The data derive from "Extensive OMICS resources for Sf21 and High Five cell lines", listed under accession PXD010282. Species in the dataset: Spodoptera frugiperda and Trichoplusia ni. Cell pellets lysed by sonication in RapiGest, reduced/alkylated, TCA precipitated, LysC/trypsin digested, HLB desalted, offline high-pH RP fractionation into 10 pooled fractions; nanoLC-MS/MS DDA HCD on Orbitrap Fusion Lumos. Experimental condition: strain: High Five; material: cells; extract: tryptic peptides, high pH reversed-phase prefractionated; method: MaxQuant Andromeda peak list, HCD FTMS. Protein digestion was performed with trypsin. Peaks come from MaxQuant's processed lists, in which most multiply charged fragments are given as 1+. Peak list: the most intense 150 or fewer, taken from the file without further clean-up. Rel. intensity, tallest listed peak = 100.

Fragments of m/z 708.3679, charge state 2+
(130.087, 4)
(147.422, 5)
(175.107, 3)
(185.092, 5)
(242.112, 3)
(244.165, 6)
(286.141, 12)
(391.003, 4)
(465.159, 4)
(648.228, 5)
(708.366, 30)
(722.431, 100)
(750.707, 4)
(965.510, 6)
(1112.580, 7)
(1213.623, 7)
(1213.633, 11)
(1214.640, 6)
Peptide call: TTTFQDPRPGAPK
Assignment confidence: probable
Bond coverage: 5 of 12
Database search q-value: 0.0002
Observed mass: 1414.721 Da
Order not fixed by the main ion series: Q5-D6, P7-A11, P12-K13
Fragment assignments: y1-NH3 at 130.09, a2 at 175.11, b2-H2O at 185.09, y2 at 244.17, b3-H2O at 286.14, precursor^2 at 708.37, y7 at 722.43, y9 at 965.51, y10 at 1112.58, y11 at 1213.63, y11+i at 1214.64